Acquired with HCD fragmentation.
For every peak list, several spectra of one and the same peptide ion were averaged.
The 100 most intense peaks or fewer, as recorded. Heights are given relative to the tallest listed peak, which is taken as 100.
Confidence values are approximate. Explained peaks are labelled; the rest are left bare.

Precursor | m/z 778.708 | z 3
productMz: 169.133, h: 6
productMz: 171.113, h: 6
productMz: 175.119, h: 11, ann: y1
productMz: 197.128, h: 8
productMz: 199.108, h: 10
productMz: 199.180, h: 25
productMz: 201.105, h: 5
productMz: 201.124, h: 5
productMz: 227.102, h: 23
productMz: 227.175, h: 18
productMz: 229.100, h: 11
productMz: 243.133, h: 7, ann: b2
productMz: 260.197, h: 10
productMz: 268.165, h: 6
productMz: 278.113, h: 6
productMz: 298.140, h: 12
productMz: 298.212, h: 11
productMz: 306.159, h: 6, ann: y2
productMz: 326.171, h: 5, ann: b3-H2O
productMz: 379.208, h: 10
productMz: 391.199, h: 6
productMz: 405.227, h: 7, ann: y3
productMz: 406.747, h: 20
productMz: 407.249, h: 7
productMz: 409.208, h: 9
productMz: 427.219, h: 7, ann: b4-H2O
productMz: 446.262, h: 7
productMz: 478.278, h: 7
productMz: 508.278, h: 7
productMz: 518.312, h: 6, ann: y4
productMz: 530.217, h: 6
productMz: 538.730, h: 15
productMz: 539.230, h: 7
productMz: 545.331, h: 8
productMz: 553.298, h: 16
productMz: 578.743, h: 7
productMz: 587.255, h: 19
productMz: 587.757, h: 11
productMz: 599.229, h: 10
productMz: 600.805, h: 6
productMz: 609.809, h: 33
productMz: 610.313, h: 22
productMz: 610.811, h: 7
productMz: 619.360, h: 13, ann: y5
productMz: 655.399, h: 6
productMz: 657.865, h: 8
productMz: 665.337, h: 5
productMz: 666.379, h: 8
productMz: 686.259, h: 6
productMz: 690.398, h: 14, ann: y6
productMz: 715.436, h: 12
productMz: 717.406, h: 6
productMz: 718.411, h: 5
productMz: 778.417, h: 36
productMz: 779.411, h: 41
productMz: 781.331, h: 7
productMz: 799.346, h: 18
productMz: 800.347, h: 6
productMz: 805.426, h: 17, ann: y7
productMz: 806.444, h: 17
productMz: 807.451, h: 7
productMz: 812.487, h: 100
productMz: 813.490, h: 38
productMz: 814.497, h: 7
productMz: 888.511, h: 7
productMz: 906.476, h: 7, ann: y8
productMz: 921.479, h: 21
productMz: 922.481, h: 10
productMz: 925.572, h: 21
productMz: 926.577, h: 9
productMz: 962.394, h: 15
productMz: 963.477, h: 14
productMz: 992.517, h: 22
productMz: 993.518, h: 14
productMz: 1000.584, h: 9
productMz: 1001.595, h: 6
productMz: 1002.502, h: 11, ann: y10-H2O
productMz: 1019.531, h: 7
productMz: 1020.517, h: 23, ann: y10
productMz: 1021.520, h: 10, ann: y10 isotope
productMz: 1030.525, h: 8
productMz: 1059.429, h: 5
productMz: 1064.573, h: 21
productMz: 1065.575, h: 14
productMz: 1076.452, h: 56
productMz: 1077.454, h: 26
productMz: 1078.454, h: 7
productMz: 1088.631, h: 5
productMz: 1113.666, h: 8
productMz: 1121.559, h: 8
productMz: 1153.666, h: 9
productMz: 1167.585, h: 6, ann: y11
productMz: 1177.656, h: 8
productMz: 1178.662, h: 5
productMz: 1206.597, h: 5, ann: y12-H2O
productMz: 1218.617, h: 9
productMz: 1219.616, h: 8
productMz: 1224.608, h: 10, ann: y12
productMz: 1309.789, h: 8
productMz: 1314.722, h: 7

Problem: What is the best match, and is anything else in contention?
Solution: ELTTVMSNSFGFGGTN(deam)ATLVMR
Match confidence: 99%